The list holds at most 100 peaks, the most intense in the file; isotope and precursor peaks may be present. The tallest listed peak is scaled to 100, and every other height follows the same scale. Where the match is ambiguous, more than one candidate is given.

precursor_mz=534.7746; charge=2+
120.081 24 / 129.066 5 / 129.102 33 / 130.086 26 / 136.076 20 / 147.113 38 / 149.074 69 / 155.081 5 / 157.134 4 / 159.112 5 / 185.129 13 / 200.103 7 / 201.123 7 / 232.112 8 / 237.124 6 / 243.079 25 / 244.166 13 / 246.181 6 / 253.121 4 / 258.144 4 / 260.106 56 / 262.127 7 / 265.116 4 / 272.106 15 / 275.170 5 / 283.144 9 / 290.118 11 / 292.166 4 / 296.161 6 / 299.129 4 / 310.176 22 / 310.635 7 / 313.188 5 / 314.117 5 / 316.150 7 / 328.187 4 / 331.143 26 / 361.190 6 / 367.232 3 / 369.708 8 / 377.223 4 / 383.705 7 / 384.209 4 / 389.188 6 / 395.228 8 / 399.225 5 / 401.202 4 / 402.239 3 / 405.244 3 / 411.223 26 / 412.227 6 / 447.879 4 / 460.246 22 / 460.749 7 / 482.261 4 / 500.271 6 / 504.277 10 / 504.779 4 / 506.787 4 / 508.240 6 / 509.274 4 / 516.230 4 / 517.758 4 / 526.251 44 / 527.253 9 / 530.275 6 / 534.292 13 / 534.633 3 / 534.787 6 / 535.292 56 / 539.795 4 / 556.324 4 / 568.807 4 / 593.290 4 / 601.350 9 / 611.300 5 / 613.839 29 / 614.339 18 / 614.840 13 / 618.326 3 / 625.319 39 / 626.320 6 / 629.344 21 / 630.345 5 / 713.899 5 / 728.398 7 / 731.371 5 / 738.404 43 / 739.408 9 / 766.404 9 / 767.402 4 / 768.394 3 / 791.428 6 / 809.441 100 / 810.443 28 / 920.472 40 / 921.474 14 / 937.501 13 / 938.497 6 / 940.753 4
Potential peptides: {"MQALVDTYK": "very high"}
Mods: none | Molecular formula: C47H77N11O15S | Calculated monoisotopic mass: 1067.5321 Da | Share of listed intensity explained: 59% | Bond coverage: 8 of 8 | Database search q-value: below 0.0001 | Protein match: RNA-binding protein 25 (LOC113506776, A0A7E5WX46) | Location: 144-152 | Measured neutral mass: 1067.535 Da | Residues whose order the peaks leave open: none
Matched peaks: 147.113: y1+, 310.176: y2+, 411.223: y3+, 526.251: y4+, 625.319: y5+, 738.404: y6+, 369.708: y6++, 809.441: y7+, 937.501: y8+, 260.106: b2+, 331.143: b3+, 129.102: y1-H2O+, 130.086: y1-NH3+, 292.166: y2-H2O+, 508.240: y4-H2O+, 361.190: y6-NH3++, 791.428: y7-H2O+, 920.472: y8-NH3+, 460.246: y8-H2O++, 243.079: b2-NH3+, 314.117: b3-NH3+, 232.112: a2+, 157.134: int. AL-CO, 185.129: int. AL, 200.103: int. QA, 237.124: int. TY-CO, 265.116: int. TY, 313.188: int. QAL, 316.150: int. VDT, 328.187: int. LVD, 399.225: int. ALVD, 136.076: imm(Y), 412.227: y3+ M+1, 460.749: y8-H2O++ M+1, 527.253: y4+ M+1, 626.320: y5+ M+1, 739.408: y6+ M+1, 810.443: y7+ M+1, 921.474: y8-NH3+ M+1, 938.497: y8+ M+1

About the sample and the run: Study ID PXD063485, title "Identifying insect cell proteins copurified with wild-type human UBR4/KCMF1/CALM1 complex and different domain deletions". The sample was obtained from Trichoplusia ni. Recorded for this sample: strain: High Five cells; material: purified recombinant human UBR4/KCMF1/CALM1 complex with copurified insect proteins; extract: HisTrap affinity and size-exclusion purification. Enzyme used for proteolysis: trypsin. MS2 spectra: HCD, acquired on Orbitrap Exploris 480.